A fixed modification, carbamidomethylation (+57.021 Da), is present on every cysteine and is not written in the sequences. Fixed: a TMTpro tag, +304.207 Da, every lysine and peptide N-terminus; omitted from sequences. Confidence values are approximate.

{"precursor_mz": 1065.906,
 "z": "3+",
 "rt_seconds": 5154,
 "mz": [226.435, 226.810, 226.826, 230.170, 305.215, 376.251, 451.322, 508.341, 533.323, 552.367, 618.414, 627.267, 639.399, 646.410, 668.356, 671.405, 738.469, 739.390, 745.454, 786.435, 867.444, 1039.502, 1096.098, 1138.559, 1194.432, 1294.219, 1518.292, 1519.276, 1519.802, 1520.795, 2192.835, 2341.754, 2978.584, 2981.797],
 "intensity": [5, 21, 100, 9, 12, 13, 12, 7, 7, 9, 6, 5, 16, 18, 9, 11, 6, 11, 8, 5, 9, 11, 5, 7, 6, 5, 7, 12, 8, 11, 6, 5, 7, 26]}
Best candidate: AYEAQGDVLYSIESFKDYGK (very strong, 99%)
Molecular formula: C128[13C]21H226N26[15N]6O44
Taxon: Bdellovibrio bacteriovorus
Precursor neutral mass: 3194.696 Da
Explained peaks:
| m/z | ion |
|---|---|
| 305.215 | intact tag |
| 376.251 | b_1 |
| 451.322 | y_1 |
| 508.341 | y_2 |
| 668.356 | b_3 |
| 671.405 | y_3 |
| 739.390 | b_4 |
| 786.435 | y_4 |
| 867.444 | b_5 |
| 1039.502 | b_7 |
| 1138.559 | b_8 |

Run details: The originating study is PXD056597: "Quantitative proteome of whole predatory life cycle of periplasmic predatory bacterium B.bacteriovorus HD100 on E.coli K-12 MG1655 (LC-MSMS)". Species sampled: Bdellovibrio bacteriovorus HD100. Conditions of this sample: strain: HD100 and K-12 MG1655; material: cell pellet; genotype: wild type; medium: Ca/HEPES buffer. Proteins were digested with trypsin. MS instrument: Orbitrap Fusion Lumos.